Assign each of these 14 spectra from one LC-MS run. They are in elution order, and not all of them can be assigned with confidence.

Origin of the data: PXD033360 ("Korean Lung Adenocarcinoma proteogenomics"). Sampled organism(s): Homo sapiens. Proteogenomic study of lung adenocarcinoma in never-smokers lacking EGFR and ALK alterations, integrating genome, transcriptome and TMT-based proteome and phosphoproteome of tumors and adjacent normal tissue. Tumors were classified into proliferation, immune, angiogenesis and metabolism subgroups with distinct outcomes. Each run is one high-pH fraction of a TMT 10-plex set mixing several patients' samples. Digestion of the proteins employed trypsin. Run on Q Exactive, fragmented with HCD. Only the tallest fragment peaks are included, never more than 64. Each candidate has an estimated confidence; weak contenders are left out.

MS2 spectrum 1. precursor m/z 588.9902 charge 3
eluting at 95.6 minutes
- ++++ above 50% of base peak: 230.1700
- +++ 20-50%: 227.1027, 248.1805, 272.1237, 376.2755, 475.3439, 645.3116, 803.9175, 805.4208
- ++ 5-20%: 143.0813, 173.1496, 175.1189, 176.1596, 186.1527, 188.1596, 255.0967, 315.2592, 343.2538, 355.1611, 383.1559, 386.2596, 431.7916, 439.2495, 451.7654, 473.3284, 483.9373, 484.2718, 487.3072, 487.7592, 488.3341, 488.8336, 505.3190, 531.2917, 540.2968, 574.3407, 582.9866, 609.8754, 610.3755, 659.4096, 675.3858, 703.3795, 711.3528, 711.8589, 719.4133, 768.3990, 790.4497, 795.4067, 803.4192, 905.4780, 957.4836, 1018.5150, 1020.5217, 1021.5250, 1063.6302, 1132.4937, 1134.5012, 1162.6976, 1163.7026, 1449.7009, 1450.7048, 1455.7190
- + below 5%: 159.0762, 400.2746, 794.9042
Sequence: (tmt)-LGSSERDAEDVK(tmt) selected as M+1 (prob. 99%)
What each peak is:
m/z 230.17: tag ion
m/z 315.26: a1
m/z 343.25: b1
m/z 376.28: y1
m/z 400.27: b2
m/z 475.34: y2
m/z 487.31: b3
m/z 487.76: b7++
m/z 531.29: y7++
m/z 574.34: b4
m/z 645.31: b10++
m/z 675.39: a5
m/z 703.38: b5
m/z 711.35: y11++
m/z 711.86: y11++ isotope
m/z 719.41: y4
m/z 790.45: y5
m/z 905.48: y6
m/z 957.48: b7-NH3

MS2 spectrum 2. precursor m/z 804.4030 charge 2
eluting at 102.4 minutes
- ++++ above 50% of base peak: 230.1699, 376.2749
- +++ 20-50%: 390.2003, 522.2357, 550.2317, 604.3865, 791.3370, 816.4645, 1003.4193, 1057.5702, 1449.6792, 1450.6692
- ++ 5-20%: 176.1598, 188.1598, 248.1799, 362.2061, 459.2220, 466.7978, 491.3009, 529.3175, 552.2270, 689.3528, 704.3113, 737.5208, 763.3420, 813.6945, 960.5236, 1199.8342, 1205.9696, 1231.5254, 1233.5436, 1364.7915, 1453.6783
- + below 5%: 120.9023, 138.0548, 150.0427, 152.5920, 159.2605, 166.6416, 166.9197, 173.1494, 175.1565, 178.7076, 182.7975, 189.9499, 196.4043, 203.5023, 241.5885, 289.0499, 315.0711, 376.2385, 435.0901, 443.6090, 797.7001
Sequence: (tmt)-C(cam)C(cam)PGSPDIDK(tmt) selected as M+1 (prob. 99%)
What each peak is:
m/z 230.17: tag ion
m/z 362.21: a1
m/z 376.27: y1
m/z 390.20: b1
m/z 491.30: y2
m/z 522.24: a2
m/z 550.23: b2
m/z 604.39: y3
m/z 704.31: b4
m/z 763.34: a5
m/z 791.34: b5
m/z 816.46: y5
m/z 960.52: y7
m/z 1003.42: b7
m/z 1057.57: y8
m/z 1231.53: b9

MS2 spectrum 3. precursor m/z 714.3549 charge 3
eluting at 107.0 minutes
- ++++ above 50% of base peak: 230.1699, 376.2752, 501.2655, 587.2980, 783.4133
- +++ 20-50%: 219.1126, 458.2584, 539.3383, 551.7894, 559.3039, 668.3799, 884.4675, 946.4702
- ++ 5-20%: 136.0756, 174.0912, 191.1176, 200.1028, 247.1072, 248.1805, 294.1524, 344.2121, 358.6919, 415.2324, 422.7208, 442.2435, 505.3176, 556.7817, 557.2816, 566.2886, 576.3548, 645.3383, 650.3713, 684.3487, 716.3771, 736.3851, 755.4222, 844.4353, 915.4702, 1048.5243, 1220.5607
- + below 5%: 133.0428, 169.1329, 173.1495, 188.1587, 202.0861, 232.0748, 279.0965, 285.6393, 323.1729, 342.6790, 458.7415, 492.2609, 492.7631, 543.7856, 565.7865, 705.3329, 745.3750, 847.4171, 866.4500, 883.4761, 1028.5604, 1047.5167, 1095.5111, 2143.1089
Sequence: (tmt)-NNEPVM(ox)YTYDEYK(tmt) selected as M+1 (prob. 90%)
What each peak is:
m/z 136.08: immonium Y
m/z 230.17: tag ion
m/z 279.10: internal YD
m/z 344.21: b1
m/z 376.28: y1
m/z 458.26: b2
m/z 539.34: y2
m/z 559.30: a3
m/z 587.30: b3
m/z 650.37: y3-H2O
m/z 668.38: y3
m/z 684.35: b4
m/z 755.42: a5
m/z 783.41: b5
m/z 866.45: b6-CH4SO
m/z 946.47: y5
m/z 1047.52: y6
m/z 1048.52: y6 isotope

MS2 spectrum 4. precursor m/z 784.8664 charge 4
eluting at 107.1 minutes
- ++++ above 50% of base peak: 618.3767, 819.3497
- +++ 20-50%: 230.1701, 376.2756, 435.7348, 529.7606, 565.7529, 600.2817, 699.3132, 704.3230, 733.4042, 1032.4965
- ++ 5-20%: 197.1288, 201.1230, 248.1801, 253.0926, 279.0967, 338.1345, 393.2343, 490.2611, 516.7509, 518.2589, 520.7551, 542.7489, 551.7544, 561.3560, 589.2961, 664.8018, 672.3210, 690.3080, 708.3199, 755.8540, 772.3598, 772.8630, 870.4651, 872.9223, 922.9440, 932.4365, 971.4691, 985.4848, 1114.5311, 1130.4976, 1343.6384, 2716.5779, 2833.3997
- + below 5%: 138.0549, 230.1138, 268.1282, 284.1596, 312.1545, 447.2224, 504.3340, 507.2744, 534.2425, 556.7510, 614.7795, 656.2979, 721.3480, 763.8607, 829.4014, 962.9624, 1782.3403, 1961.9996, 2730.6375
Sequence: (tmt)-GC(cam)AADDIM(ox)DPTSLAETQEDHN(deam)GGQK(tmt) selected as M+1 (prob. 90%)
What each peak is:
m/z 201.12: internal SL
m/z 230.11: internal TQ
m/z 230.17: tag ion
m/z 253.09: internal DH
m/z 376.28: y1
m/z 435.73: y6++
m/z 447.22: b2
m/z 490.26: a3
m/z 504.33: y2
m/z 518.26: b3
m/z 561.36: y3
m/z 589.30: b4
m/z 618.38: y4
m/z 672.32: y10++
m/z 704.32: b5
m/z 733.40: y5
m/z 772.36: y12++
m/z 772.86: y12++ isotope
m/z 819.35: b6
m/z 870.47: y6
m/z 922.94: y15++
m/z 932.44: b7
m/z 962.96: y16-NH3++
m/z 971.47: y16++
m/z 985.48: y7
m/z 1114.53: y8
m/z 1130.50: b9-CH4SO
m/z 1343.64: y10

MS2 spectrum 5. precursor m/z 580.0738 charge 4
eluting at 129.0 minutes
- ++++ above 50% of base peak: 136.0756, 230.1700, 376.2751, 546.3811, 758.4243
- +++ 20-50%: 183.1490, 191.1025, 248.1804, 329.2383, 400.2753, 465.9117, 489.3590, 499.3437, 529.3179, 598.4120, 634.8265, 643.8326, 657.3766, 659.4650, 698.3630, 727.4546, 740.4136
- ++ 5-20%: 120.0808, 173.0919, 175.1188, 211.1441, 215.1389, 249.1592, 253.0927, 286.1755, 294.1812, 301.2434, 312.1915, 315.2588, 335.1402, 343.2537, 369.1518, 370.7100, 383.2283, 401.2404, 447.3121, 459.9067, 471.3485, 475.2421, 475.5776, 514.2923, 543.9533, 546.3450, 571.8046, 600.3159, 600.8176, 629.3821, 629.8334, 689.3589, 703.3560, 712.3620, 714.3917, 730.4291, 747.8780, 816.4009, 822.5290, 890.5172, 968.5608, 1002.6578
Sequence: (tmt)-VAVVEYHDGSHAYIGLK(tmt) selected as M+1 (prob. 99%)
What each peak is:
m/z 136.08: immonium Y
m/z 230.17: tag ion
m/z 253.09: internal HD
m/z 301.24: a1
m/z 329.24: b1
m/z 376.28: y1
m/z 400.28: b2
m/z 471.35: a3
m/z 475.24: b11+++
m/z 475.58: b11+++ isotope
m/z 489.36: y2
m/z 499.34: b3
m/z 514.29: b7++
m/z 546.38: y3
m/z 571.80: b8++
m/z 598.41: b4
m/z 600.32: b9++
m/z 600.82: b9++ isotope
m/z 634.83: b10-H2O++
m/z 643.83: b10++
m/z 659.47: y4
m/z 703.36: b11-H2O++
m/z 712.36: b11++
m/z 727.45: b5
m/z 747.88: b12++
m/z 822.53: y5
m/z 890.52: b6

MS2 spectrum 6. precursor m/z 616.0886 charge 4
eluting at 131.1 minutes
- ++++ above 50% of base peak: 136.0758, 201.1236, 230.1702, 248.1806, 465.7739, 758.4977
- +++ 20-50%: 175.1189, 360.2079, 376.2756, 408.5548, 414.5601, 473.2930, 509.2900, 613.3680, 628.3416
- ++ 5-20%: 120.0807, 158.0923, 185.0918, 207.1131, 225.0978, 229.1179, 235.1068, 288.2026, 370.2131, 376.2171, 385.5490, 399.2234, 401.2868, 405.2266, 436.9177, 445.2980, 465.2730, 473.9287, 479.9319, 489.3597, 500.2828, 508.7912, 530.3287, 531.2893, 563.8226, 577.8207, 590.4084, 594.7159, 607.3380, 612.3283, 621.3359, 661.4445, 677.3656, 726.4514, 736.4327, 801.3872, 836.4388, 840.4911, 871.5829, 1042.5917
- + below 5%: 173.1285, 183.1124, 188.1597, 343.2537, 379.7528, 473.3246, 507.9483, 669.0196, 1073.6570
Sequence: (tmt)-NNK(tmt)DSHSLTTNIM(ox)EILR selected as M+1 (prob. 95%)
What each peak is:
m/z 158.09: y1-NH3
m/z 175.12: y1
m/z 230.17: tag ion
m/z 288.20: y2
m/z 385.55: b6+++
m/z 401.29: y3
m/z 414.56: b7+++
m/z 465.77: b4++
m/z 500.28: b5-H2O++
m/z 509.29: b5++
m/z 530.33: y4
m/z 577.82: b6++
m/z 612.33: b7-H2O++
m/z 613.37: y5-CH4SO
m/z 621.34: b7++
m/z 677.37: y5
m/z 726.45: y6-CH4SO
m/z 840.49: y7-CH4SO
m/z 1042.59: y9-CH4SO

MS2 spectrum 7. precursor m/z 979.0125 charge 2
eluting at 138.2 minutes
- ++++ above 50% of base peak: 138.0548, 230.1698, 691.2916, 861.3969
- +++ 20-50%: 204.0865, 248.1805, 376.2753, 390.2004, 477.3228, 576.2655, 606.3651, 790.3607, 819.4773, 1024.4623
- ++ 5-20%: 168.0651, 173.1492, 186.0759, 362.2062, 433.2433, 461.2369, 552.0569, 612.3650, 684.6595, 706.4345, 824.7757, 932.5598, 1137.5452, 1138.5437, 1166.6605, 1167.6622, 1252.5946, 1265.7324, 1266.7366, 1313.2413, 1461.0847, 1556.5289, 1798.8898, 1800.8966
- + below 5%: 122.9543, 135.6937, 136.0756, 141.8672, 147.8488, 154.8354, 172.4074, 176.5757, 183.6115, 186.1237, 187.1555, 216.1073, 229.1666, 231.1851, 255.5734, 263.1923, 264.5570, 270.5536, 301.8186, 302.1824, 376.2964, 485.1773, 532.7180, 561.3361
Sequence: (tmt)-C(cam)ADDVAYINVETK(tmt) selected as M+1 (prob. 99%)
What each peak is:
m/z 136.08: immonium Y
m/z 230.17: tag ion
m/z 362.21: a1
m/z 376.28: y1
m/z 390.20: b1
m/z 433.24: a2
m/z 461.24: b2
m/z 477.32: y2
m/z 576.27: b3
m/z 606.37: y3
m/z 691.29: b4
m/z 790.36: b5
m/z 819.48: y5
m/z 861.40: b6
m/z 932.56: y6
m/z 1024.46: b7
m/z 1137.55: b8
m/z 1138.54: b8 isotope
m/z 1166.66: y8
m/z 1167.66: y8 isotope
m/z 1265.73: y9
m/z 1266.74: y9 isotope

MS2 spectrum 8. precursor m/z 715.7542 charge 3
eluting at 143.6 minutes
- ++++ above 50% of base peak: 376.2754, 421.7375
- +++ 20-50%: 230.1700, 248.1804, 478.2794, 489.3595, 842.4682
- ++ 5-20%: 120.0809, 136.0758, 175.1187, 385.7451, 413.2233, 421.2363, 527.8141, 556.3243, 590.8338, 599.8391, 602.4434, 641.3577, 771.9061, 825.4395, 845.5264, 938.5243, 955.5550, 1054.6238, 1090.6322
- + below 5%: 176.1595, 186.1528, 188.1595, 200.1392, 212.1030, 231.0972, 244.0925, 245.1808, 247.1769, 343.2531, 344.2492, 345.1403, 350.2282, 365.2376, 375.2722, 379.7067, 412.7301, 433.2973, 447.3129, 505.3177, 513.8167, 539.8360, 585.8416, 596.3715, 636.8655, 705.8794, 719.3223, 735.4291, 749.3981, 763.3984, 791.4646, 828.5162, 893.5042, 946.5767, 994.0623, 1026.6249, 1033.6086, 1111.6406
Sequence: (tmt)-RLNNDLVGSTENLLK(tmt) selected as M+1 (prob. 99%)
What each peak is:
m/z 230.17: tag ion
m/z 231.10: internal TE
m/z 244.09: internal EN
m/z 245.18: y2++
m/z 345.14: internal TEN
m/z 376.28: y1
m/z 412.73: b5-H2O++
m/z 413.22: b5-NH3++
m/z 421.74: b5++
m/z 478.28: b6++
m/z 489.36: y2
m/z 527.81: b7++
m/z 556.32: b8++
m/z 590.83: b9-H2O++
m/z 596.37: b3-NH3
m/z 599.84: b9++
m/z 602.44: y3
m/z 641.36: b10-H2O++
m/z 705.88: b11-H2O++
m/z 763.40: b12-NH3++
m/z 771.91: b12++
m/z 825.44: b5-NH3
m/z 842.47: b5
m/z 845.53: y5
m/z 938.52: b6-NH3
m/z 946.58: y6
m/z 955.56: b6
m/z 1026.62: a7
m/z 1033.61: y7
m/z 1054.62: b7
m/z 1090.63: y8
m/z 1111.64: b8

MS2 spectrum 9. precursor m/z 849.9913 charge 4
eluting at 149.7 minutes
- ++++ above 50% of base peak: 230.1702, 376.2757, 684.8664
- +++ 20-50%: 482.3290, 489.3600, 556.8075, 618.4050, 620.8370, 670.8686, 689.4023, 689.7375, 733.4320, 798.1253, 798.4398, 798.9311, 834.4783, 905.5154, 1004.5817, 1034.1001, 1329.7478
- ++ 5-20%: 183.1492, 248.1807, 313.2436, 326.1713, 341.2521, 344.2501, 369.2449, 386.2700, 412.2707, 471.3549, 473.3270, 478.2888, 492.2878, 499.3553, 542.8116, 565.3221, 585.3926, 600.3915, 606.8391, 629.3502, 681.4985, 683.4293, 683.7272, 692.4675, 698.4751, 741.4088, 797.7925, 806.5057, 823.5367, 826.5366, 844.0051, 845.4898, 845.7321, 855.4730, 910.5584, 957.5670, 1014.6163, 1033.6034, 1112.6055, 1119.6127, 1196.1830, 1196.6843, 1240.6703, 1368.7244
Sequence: (tmt)-RIPINC(cam)EQQINLK(tmt)PIDVATDEIK(tmt) selected as M+2 (prob. 99%)
What each peak is:
m/z 230.17: tag ion
m/z 326.17: internal PID
m/z 376.28: y1
m/z 386.27: b1
m/z 412.27: b5++
m/z 482.33: b2-NH3
m/z 489.36: y2
m/z 492.29: b6++
m/z 499.36: b2
m/z 556.81: b7++
m/z 585.39: internal NLK(tmt)
m/z 600.39: y3-H2O
m/z 618.41: y3
m/z 620.84: b8++
m/z 683.43: internal K(tmt)PID
m/z 684.87: b9++
m/z 689.40: b13+++
m/z 689.74: b13+++ isotope
m/z 692.47: b4-NH3
m/z 698.48: internal INLK(tmt)
m/z 733.43: y4
m/z 741.41: b10++
m/z 797.79: b16+++
m/z 798.13: b16+++ isotope
m/z 806.51: b5-NH3
m/z 823.54: b5
m/z 834.48: y5
m/z 844.01: y11++
m/z 905.52: y6
m/z 957.57: y13++
m/z 1004.58: y7
m/z 1033.60: b13++
m/z 1034.10: b13++ isotope
m/z 1112.61: b7
m/z 1119.61: y8
m/z 1196.18: b16++
m/z 1196.68: b16++ isotope
m/z 1240.67: b8
m/z 1329.75: y10
m/z 1368.72: b9

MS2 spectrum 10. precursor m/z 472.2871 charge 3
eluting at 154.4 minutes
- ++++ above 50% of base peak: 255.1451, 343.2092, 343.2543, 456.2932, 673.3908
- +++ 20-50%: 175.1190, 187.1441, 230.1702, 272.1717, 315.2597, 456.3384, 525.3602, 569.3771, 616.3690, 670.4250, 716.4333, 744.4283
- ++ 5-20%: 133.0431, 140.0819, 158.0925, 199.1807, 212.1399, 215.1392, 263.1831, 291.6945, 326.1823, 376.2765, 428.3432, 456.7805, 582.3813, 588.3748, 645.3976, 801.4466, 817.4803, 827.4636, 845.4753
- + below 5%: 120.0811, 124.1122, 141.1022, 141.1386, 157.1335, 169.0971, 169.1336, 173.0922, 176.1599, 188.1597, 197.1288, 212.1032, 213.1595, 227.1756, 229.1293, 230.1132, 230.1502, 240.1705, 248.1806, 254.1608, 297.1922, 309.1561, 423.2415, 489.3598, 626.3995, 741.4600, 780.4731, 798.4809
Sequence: (tmt)-LLC(cam)GATLIAPR selected as M+1 (prob. 99%)
What each peak is:
m/z 133.04: immonium C(cam)
m/z 141.10: internal AP-CO
m/z 158.09: y1-NH3
m/z 169.10: internal AP
m/z 173.09: internal AT
m/z 175.12: y1
m/z 187.14: internal TL-CO
m/z 197.13: internal TL-H2O
m/z 199.18: internal LI-CO
m/z 212.10: internal GAT-H2O
m/z 215.14: internal TL
m/z 227.18: internal LI
m/z 230.11: internal GAT
m/z 230.17: tag ion
m/z 254.16: y2-H2O
m/z 255.15: y2-NH3
m/z 272.17: y2
m/z 315.26: a1
m/z 326.18: y3-NH3
m/z 343.21: y3
m/z 343.25: b1
m/z 428.34: a2
m/z 456.29: y4
m/z 456.34: b2
m/z 569.38: y5
m/z 588.37: a3
m/z 616.37: b3
m/z 645.40: a4
m/z 670.43: y6
m/z 673.39: b4
m/z 716.43: a5
m/z 741.46: y7
m/z 744.43: b5
m/z 780.47: y8-H2O
m/z 798.48: y8
m/z 817.48: a6
m/z 827.46: b6-H2O
m/z 845.48: b6

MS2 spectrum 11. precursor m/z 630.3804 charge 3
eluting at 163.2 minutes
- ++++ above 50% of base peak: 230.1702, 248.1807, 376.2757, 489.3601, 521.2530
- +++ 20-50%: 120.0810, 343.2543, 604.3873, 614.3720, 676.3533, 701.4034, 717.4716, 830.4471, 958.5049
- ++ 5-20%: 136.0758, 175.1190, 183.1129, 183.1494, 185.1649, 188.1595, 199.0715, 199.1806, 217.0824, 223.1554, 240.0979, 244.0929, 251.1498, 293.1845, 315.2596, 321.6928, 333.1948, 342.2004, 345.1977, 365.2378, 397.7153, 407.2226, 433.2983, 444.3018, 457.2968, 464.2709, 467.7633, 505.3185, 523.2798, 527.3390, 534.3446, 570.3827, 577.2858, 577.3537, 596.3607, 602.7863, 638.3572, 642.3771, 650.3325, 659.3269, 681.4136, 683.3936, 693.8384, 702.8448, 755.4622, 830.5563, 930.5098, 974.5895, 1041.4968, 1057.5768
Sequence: (tmt)-LPSSSEQVILDLK(tmt) selected as M+2 (prob. 99%)
What each peak is:
m/z 230.17: tag ion
m/z 315.26: a1
m/z 342.20: internal ILD
m/z 343.25: b1
m/z 376.28: y1
m/z 489.36: y2
m/z 527.34: b3
m/z 596.36: b4-H2O
m/z 604.39: y3
m/z 614.37: b4
m/z 683.39: b5-H2O
m/z 701.40: b5
m/z 717.47: y4
m/z 830.45: b6
m/z 830.56: y5
m/z 930.51: a7
m/z 958.50: b7
m/z 1057.58: b8

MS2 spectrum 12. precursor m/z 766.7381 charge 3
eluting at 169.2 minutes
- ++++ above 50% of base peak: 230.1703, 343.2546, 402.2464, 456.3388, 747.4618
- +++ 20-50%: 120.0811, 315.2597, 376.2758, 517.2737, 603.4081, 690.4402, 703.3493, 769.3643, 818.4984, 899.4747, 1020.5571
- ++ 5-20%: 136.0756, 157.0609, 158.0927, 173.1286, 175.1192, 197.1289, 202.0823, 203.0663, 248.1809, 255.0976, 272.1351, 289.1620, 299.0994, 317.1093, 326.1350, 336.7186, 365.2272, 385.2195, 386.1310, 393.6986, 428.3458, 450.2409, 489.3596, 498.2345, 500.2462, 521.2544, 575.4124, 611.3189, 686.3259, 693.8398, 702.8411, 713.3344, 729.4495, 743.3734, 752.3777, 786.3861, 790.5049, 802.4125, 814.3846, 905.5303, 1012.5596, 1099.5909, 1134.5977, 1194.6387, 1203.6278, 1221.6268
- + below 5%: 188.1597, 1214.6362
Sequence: (tmt)-LLFSGASDNSIIM(ox)WDIGGR selected as M+1 (prob. 90%)
What each peak is:
m/z 120.08: immonium F
m/z 158.09: y1-NH3
m/z 175.12: y1
m/z 202.08: internal NS
m/z 203.07: internal SD
m/z 230.17: tag ion
m/z 272.14: y3-NH3
m/z 289.16: y3
m/z 299.10: internal SDN-H2O
m/z 315.26: a1
m/z 317.11: internal SDN
m/z 343.25: b1
m/z 385.22: y4-NH3
m/z 402.25: y4
m/z 428.35: a2
m/z 456.34: b2
m/z 500.25: y5-NH3
m/z 517.27: y5
m/z 575.41: a3
m/z 603.41: b3
m/z 686.33: y6-NH3
m/z 690.44: b4
m/z 703.35: y6
m/z 729.45: b5-H2O
m/z 747.46: b5
m/z 786.39: y7-CH4SO
m/z 790.50: a6
m/z 818.50: b6
m/z 899.47: y8-CH4SO
m/z 905.53: b7
m/z 1012.56: y9-CH4SO
m/z 1020.56: b8
m/z 1099.59: y10-CH4SO
m/z 1134.60: b9
m/z 1203.63: b10-H2O
m/z 1221.63: b10

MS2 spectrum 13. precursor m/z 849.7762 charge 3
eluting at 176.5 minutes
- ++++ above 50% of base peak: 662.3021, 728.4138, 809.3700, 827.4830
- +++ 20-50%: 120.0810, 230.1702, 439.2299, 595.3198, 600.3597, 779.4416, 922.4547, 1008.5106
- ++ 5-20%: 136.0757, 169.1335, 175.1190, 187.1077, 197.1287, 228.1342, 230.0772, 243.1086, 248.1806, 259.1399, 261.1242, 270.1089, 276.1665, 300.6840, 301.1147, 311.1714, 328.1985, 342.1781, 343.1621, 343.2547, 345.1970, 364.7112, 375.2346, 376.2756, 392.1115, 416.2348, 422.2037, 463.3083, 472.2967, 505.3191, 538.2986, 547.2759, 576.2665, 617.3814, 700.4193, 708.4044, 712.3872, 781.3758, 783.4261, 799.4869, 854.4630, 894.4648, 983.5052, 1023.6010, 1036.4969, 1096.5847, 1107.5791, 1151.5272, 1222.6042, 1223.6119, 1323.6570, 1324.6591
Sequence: (tmt)-ATFYAAEIMC(cam)GLQ(deam)FLHSK(tmt) selected as M+1 (prob. 60%) or (tmt)-ATFYAAEIMC(cam)GLQFLHSK(tmt) selected as M+2 (prob. 10%)
What each peak is for the first candidate:
m/z 120.08: immonium F
m/z 136.08: immonium Y
m/z 230.17: tag ion
m/z 300.68: y3++
m/z 376.28: y1
m/z 463.31: y2
m/z 600.36: y3
m/z 712.39: b4
m/z 783.43: b5
m/z 854.46: b6
m/z 983.51: b7
m/z 1096.58: b8

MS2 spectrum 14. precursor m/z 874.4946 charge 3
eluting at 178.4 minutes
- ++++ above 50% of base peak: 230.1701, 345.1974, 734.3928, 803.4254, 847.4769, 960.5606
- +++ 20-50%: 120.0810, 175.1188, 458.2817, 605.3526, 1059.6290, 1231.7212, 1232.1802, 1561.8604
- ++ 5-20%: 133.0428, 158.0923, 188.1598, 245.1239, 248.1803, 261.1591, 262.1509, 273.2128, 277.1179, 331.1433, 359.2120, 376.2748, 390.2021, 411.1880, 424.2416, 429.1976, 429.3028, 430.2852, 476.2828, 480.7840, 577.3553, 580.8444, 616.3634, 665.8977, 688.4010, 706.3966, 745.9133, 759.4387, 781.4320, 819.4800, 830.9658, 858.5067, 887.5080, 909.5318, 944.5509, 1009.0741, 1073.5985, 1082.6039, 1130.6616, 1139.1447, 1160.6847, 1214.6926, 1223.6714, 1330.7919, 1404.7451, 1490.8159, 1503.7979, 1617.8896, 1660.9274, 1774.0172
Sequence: (tmt)-DLFELLVAC(cam)VAK(tmt)PTETISR selected as M+1 (prob. 99%)
What each peak is:
m/z 120.08: immonium F
m/z 133.04: immonium C(cam)
m/z 158.09: y1-NH3
m/z 175.12: y1
m/z 230.17: tag ion
m/z 245.12: y2-NH3
m/z 261.16: internal LF
m/z 262.15: y2
m/z 277.12: internal FE
m/z 331.14: internal VAC(cam)
m/z 345.20: b1
m/z 390.20: internal LFE
m/z 429.20: internal PTET
m/z 429.30: internal AK(tmt)
m/z 430.29: a2
m/z 458.28: b2
m/z 476.28: y4
m/z 577.36: a3
m/z 580.84: y8++
m/z 605.35: b3
m/z 616.36: y9++
m/z 665.90: y10++
m/z 688.40: internal C(cam)VAK(tmt)
m/z 706.40: a4
m/z 734.39: b4
m/z 745.91: y11++
m/z 759.44: y18+++
m/z 781.43: y12++
m/z 803.43: y7
m/z 819.48: a5
m/z 830.97: y13++
m/z 847.48: b5
m/z 887.51: y14++
m/z 909.53: b12++
m/z 960.56: b6
m/z 1059.63: b7
m/z 1073.60: y17-NH3++
m/z 1130.66: b8
m/z 1160.68: y8
m/z 1214.69: y9-NH3
m/z 1231.72: y9
m/z 1330.79: y10
m/z 1490.82: y11
m/z 1561.86: y12
m/z 1660.93: y13
m/z 1774.02: y14